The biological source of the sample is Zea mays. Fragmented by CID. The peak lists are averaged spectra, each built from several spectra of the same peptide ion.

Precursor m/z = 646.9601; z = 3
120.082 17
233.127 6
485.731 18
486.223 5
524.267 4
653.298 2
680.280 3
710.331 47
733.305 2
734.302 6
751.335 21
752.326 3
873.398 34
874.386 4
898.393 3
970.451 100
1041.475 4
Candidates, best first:
1. YNSTDVAFAPYGEYWR (very strong, 99%)
Mods: none
Calculated monoisotopic mass: 1937.8584 Da
Intensity explained: 95%
Annotation:
| m/z | ion |
|---|---|
| 120.08 | imm(F) |
| 485.73 | y7++ |
| 524.27 | y3 |
| 653.30 | y4 |
| 680.28 | b6 |
| 710.33 | y5 |
| 733.31 | b7-H2O |
| 734.30 | b7-NH3 |
| 751.34 | b7 |
| 752.33 | b7 13C |
| 873.40 | y6 |
| 898.39 | b8 |
| 970.45 | y7 |
| 1041.48 | y8 |